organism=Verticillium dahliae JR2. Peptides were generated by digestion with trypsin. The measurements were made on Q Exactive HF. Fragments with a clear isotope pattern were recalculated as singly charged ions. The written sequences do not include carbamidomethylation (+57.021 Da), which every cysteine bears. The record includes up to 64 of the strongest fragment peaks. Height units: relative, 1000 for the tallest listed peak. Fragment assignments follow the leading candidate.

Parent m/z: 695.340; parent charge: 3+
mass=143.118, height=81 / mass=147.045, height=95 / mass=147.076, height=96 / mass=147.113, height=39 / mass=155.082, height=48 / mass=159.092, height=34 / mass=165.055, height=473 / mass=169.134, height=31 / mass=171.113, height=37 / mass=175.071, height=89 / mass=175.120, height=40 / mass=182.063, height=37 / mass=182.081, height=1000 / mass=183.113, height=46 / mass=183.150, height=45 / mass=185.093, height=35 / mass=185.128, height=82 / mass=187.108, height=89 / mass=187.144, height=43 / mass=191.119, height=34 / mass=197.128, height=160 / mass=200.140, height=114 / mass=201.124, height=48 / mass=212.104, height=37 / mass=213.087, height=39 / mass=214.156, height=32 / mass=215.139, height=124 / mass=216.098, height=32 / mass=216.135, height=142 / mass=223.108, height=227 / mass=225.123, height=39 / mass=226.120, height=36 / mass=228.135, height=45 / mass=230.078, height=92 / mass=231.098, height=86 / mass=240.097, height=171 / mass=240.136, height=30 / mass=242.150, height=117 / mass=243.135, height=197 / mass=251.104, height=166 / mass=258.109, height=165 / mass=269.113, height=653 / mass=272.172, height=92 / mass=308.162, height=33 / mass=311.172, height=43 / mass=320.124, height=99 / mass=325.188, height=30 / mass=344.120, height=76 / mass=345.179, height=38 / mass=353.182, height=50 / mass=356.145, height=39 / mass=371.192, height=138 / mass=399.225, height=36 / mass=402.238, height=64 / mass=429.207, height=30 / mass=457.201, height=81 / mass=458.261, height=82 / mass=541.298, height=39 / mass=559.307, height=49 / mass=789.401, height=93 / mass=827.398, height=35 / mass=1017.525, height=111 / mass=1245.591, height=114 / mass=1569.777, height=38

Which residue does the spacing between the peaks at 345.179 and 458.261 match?
Between the peaks lies a gap of 113.082, matching leucine or isoleucine (L/I), for which the residue mass is 113.084.

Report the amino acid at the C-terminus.
Tyrosine [Y].

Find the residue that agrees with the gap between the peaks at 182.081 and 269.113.
The difference is 87.032, which corresponds to serine (S), residue mass 87.032.

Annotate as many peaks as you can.
y1 +Y 182.081; y2 +S 269.113; y3 +S 356.145; b2 +SK 216.135; b3 +E 345.179; b4 +L 458.261; b5 +T 559.307; b7 +TE 789.401; b9 +ID 1017.525; b11 +NN 1245.591; y2-H2O 251.104; b5-H2O 541.298; int DNN 344.120; int IEQ-H2O 353.182; int IEQ 371.192; int IDNN 457.201

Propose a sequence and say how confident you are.
SKELTTEIDNNIEQISSY
Assignment confidence: 0.99

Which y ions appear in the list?
y1, y2 and y3.

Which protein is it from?
Keratin, type I cytoskeletal 10 (KRT10, P13645, Homo sapiens), residues 344 to 361.